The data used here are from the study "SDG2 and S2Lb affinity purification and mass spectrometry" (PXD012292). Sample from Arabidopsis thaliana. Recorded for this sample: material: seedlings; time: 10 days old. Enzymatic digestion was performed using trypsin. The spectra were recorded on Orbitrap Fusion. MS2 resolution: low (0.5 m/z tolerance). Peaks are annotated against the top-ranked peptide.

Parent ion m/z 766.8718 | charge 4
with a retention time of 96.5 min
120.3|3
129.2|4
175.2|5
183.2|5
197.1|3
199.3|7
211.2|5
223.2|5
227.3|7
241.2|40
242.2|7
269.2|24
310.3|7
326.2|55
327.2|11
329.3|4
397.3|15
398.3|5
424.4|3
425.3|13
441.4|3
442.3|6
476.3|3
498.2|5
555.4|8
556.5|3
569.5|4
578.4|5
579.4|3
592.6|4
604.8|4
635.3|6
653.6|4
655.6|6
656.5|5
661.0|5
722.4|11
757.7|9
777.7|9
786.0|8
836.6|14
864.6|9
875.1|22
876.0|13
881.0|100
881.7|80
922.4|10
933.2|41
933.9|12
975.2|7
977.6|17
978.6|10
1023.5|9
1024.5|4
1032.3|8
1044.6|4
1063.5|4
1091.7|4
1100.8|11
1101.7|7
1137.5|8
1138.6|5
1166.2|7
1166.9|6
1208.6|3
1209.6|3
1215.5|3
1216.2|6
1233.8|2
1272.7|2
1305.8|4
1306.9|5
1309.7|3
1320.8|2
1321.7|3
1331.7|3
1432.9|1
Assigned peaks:
- 175.2: y1
- 498.2: y3
- 722.4: y5
- 922.4: y7
- 1023.5: y8
- 1137.5: y9
- 1208.6: y10
- 604.8: y10²⁺
- 1309.7: y11
- 757.7: y13²⁺
- 786.0: y14²⁺
- 836.6: y15²⁺
- 1032.3: y18²⁺
- 1100.8: y19²⁺
- 1166.2: y20²⁺
- 881.0: y23³⁺
- 933.2: y25³⁺
- 269.2: b2
- 326.2: b3
- 425.3: b4
- 241.2: a2
- 397.3: a4
- 777.7: y20³⁺ or y14-NH3²⁺
- 875.1: y23-H2O³⁺ or y23-NH3³⁺
- 1024.5: y8 isotope
- 1138.6: y9 isotope
Peptide call: (+26.02)-ELGVPIVMHDYLTGGFTANTSLSHYC(+57.02)R
How sure: 90%
Modifications: an acetaldehyde adduct on the N-terminus and carbamidomethylation on C26; Calculated monoisotopic mass: 3063.4583 Da; Precursor mass error: -0.1 ppm; Intensity explained: 56%; Bond coverage: 17 of 26; Taxon: Arabidopsis thaliana; Observed mass: 3063.458 Da